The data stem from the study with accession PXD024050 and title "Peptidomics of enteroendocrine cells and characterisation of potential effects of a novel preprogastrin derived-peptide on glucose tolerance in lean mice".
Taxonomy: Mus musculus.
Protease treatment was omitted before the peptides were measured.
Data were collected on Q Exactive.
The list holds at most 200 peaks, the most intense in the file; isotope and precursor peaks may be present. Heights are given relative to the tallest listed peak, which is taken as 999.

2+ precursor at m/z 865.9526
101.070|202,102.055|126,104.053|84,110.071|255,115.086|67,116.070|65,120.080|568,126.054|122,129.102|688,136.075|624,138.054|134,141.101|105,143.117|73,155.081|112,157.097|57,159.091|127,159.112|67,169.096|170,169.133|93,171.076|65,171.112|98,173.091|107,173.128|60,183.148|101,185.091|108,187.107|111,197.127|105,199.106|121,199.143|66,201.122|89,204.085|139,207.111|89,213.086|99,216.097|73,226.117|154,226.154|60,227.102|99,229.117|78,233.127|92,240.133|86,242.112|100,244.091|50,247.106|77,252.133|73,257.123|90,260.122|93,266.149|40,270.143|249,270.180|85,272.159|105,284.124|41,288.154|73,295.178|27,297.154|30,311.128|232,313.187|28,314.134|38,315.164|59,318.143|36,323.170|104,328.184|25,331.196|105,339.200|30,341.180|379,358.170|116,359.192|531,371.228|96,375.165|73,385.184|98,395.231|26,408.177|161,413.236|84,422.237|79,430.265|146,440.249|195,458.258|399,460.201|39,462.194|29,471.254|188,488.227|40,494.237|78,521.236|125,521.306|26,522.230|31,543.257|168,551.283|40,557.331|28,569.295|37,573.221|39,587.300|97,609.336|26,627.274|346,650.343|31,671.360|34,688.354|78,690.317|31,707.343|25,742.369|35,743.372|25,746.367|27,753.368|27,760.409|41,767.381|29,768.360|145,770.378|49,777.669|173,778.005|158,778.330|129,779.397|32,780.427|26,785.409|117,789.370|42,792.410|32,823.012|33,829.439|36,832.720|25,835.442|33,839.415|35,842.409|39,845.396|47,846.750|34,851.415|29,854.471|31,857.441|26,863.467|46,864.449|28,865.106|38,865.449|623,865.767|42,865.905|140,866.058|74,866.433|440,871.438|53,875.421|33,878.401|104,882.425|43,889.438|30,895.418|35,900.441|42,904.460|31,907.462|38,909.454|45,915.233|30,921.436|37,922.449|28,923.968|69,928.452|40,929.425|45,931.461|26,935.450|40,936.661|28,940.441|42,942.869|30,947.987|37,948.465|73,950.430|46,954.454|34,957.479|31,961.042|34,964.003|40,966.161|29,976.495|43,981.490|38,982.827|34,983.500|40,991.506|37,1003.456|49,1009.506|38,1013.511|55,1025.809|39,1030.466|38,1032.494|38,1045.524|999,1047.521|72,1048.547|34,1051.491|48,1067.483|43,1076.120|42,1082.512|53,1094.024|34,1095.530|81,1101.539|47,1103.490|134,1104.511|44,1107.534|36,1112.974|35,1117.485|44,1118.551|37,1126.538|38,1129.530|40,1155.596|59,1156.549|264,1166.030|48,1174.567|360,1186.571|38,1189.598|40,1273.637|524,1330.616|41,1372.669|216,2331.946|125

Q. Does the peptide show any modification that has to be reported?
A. No, none to report.

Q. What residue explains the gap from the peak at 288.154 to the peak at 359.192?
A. The match is alanine (A): gap 71.038, residue mass 71.037.

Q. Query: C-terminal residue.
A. H (histidine).

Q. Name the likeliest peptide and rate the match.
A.
* VSTAVVEPYNSILTTH, 0.99

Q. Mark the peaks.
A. 1045.524: y9, 136.075: Imm-Y, 359.192: b4, 1273.637: y11, 458.258: b5, 341.180: b4-H2O, 1174.567: y10, 1156.549: y10-H2O, 110.071: Imm-H, 270.143: b3-H2O, 440.249: b5-H2O, 471.254: y4, 169.096: b2-H2O, 430.265: a5, 102.055: Imm-E, 785.409: y7, 358.170: y3, 187.107: b2, 272.159: internal TAV, 331.196: a4, 242.112: internal STA-H2O, 371.228: internal TAVV, 260.122: internal STA, 257.123: y2, 270.180: internal AVV, 375.165: internal PYN, 948.465: y8, 288.154: b3, 159.112: a2, 315.164: internal NSI, 297.154: internal NSI-H2O, 462.194: internal PYNS, 557.331: b6, 857.441: parent-NH3++, 328.184: internal VVE

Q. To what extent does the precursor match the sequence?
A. From the calculated m/z, 865.9516, an error of +1.1 ppm follows.

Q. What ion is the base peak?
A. m/z 1045.524 is labelled y9, which refers to the last 9 residues (PYNSILTTH), charge 1+.